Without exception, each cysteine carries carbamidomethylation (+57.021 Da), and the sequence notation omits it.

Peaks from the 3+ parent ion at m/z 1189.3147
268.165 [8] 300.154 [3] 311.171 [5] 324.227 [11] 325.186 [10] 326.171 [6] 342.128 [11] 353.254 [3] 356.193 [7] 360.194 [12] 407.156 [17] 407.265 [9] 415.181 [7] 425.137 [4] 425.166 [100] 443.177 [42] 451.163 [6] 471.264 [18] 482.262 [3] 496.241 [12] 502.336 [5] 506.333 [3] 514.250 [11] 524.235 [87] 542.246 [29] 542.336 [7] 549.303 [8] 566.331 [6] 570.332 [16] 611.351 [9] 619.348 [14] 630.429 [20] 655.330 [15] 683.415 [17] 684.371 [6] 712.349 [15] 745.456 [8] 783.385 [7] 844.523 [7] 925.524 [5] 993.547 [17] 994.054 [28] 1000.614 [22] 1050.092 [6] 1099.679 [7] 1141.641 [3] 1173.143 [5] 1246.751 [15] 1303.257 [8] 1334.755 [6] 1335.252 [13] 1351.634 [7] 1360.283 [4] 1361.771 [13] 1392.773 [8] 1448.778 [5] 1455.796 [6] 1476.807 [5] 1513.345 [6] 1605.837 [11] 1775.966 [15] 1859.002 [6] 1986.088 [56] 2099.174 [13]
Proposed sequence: QTETVLGANPLIMVLPIGIEDDFVGVVDLLTRK, very likely, 90%
Precursor error: -7.1 ppm; Explained intensity: 47%; Protein: Elongation factor G (fusA, B6ENH1); Position in protein: 147-179; Organism: Aliivibrio salmonicida; Measured neutral mass: 3564.922 Da; Order not fixed by the main ion series: Q1-V14, P16-I17, G18-I19, G25-V26, L29-K33
Explained peaks: 1986.088 [y18] | 443.177 [b4-NH3] | 542.246 [b5-NH3] | 994.054 [y18^2+ isotope] | 1000.614 [y9] | 630.429 [y5] | 993.547 [y18^2+] | 712.349 [b7-NH3] | 655.330 [b6-NH3] | 1246.751 [y11] | 1775.966 [y16] | 1361.771 [y12] | 2099.174 [y19] | 1605.837 [y14] | 324.227 [int. PLI] | 342.128 [b3-NH3] | 325.186 [int. NPL] | 268.165 [int. PIG] | 745.456 [y6] | 356.193 [int. LGAN] | 1099.679 [y10] | 844.523 [y7] | 415.181 [int. GIED] | 783.385 [b8-NH3] | 1050.092 [y19^2+] | 1476.807 [y13] | 300.154 [int. GIE]

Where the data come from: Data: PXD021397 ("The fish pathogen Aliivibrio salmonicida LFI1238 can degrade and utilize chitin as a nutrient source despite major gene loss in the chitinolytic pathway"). The sample was obtained from Aliivibrio salmonicida LFI1238. Conditions of this sample: strain: LFI1238; medium: minimal medium with 1% beta-chitin as sole carbon source; time: mid-exponential phase. Proteins were proteolysed with trypsin. Measured on Q Exactive (HCD).